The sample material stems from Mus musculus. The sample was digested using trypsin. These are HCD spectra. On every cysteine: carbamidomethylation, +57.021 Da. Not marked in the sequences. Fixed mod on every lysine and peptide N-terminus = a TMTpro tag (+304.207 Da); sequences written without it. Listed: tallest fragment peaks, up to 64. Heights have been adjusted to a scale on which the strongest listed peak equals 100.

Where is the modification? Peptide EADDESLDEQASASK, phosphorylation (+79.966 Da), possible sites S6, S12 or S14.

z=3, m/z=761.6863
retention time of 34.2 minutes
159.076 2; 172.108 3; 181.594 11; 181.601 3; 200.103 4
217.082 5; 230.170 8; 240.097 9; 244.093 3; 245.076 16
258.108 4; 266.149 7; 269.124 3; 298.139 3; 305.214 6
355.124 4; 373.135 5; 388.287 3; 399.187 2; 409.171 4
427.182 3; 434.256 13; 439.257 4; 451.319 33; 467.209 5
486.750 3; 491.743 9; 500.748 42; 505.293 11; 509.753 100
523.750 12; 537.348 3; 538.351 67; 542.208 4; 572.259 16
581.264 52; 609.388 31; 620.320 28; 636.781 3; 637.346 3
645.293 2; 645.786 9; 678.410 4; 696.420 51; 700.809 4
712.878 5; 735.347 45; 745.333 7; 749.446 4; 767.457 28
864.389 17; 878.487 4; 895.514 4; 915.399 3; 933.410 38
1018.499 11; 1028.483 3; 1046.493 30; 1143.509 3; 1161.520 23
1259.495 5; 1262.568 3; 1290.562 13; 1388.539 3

On the basis of y4 at 696.420, y5 at 767.457 and b8 at 1259.495, the site that fits is S6, not S12. ion(s): y2 at 538.351, y3 at 609.388 and y4 at 696.420 | fits: S6 | does not fit: S14. The site of modification is S6; the peptide is EADDES[Phospho]LDEQASASK.

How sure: high, 99%
Peak labels:
159.076	internal AS
172.108	internal QA-CO
200.103	internal QA
217.082	internal DE-CO
240.097	internal EQ-H2O
245.076	internal DE
258.108	internal EQ
305.214	whole tag
355.124	internal DEQ-H2O
373.135	internal DEQ
434.256	b1
439.257	y6-H2O²⁺
451.319	y1
505.293	b2
538.351	y2
609.388	y3
620.320	b3
678.410	y4-H2O
696.420	y4
735.347	b4
749.446	y5-H2O
767.457	y5
864.389	b5
878.487	y6-NH3
895.514	y6
933.410	b6-H3PO4
1046.493	b7-H3PO4
1161.520	b8-H3PO4
1259.495	b8
1290.562	b9-H3PO4
1388.539	b9